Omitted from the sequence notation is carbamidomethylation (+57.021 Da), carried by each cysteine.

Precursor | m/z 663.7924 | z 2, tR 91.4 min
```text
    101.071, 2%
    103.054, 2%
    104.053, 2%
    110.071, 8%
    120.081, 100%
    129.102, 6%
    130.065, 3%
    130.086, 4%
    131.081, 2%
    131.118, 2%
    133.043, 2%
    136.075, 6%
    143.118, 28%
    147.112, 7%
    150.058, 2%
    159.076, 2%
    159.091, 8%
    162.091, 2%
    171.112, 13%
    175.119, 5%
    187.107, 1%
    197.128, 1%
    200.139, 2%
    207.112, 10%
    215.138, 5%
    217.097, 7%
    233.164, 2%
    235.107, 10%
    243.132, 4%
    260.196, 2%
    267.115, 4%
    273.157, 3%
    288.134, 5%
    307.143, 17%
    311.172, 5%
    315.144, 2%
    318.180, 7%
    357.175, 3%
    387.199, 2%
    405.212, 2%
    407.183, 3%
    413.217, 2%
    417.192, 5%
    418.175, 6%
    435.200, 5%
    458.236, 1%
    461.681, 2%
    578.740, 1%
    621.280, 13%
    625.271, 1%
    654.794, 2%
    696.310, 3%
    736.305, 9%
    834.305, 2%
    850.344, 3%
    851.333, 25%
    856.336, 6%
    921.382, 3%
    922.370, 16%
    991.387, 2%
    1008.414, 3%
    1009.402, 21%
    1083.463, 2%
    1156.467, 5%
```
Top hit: GLFSAN(deam)DWQCK
Reliability: 99%
Also possible: nothing close
Chemical formula: C58H83N15O19S | Calculated mass: 1325.5710 Da | Mass error: -0.6 ppm | Source protein: Zinc finger Ran-binding domain-containing protein 2 (ZRANB2, O95218) | Protein positions: 62-72 | Observed mass: 1325.570 Da | Order not shown by the fragments: G1-L2
Identified fragments:
Imm-Q	101.071
Imm-F	120.081
y1-H2O	129.102
y1-NH3	130.086
internal-SA-CO	131.081
Imm-C(cam)	133.043
a2	143.118
y1	147.112
internal-SA	159.076
Imm-W	159.091
b2	171.112
internal-FS-CO	207.112
internal-FS-H2O	217.097
internal-FS	235.107
y2	307.143
internal-WQ	315.144
b3	318.180
b4-H2O	387.199
b4	405.212
y3-H2O	417.192
y3-NH3	418.175
y3	435.200
b5-H2O	458.236
y9 2+	578.740
y4	621.280
y5	736.305
y6-NH3	834.305
y6	851.333
y7	922.370
y8-H2O	991.387
y8	1009.402
y9	1156.467

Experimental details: The sample was prepared from Homo sapiens. Conditions of this sample: strain: K562; treatment: none (nuclear proteome); extract: nuclear extract, FASP digest; method: label-free, SAX fractionation; fraction: SAX pH 5. For digestion, trypsin was used. Peptides were fragmented with HCD.